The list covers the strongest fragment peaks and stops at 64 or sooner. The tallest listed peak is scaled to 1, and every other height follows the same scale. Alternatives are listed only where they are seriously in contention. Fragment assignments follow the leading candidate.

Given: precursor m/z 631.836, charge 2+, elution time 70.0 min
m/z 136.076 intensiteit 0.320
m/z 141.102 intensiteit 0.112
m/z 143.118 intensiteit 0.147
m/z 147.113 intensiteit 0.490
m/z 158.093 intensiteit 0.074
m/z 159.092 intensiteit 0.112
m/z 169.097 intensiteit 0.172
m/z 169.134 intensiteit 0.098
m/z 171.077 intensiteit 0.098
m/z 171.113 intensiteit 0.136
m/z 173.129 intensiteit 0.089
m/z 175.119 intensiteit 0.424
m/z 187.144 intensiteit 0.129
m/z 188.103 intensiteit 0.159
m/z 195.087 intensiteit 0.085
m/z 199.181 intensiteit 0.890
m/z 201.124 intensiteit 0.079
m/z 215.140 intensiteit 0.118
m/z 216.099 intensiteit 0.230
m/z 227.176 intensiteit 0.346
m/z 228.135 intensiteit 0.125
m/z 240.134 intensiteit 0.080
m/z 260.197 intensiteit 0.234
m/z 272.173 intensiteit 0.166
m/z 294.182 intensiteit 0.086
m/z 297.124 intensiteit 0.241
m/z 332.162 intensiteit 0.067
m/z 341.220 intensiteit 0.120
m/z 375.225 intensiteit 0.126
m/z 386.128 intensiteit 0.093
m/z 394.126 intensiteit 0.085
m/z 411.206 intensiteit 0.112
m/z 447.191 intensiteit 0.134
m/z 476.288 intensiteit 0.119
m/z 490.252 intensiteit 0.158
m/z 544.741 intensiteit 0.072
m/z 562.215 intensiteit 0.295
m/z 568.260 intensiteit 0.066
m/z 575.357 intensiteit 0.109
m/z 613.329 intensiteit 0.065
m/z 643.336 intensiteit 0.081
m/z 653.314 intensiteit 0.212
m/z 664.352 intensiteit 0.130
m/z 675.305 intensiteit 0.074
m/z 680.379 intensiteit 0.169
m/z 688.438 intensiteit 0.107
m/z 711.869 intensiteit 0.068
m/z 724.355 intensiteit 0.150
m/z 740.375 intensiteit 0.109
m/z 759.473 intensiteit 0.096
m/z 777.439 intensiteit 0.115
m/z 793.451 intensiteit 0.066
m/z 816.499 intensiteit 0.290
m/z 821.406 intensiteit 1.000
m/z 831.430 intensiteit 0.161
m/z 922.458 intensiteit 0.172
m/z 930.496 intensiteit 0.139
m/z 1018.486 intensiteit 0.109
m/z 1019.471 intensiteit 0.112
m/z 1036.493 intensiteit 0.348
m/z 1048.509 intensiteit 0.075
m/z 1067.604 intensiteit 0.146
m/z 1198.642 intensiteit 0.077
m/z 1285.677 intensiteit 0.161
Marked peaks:
821.41,y7
199.18,a2
147.11,y1
1036.49,y9
227.18,b2
136.08,imm. Y
562.22,internal-PAYDD
260.20,y2
216.10,internal-NT
653.31,y5
922.46,y8
169.10,internal-PA
188.10,internal-NT-CO
490.25,y4
724.36,y6
447.19,internal-PAYD
375.23,y3
228.14,internal-LN
341.22,b3
141.10,internal-PA-CO
411.21,y7²⁺
1019.47,y9-NH3
1018.49,y9-H2O
394.13,internal-YDD
332.16,internal-PAY
Call: LLNTPAYDDLK (high)
Monoisotopic mass: 1261.6554 Da
Explained intensity: 57%
Protein: Aminopeptidase (101744117, A0A8R1WJ70)
Location: 690-700
Neutral mass: 1261.657 Da
Order taken from the database: none

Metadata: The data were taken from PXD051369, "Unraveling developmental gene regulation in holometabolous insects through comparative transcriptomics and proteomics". This sample is of Bombyx mori origin. Conditions of this sample: material: whole animal; time: pupa, day 3 post-pupation; stage: pupa. Proteolytic enzyme: trypsin. Acquired on Orbitrap Exploris 480 with HCD.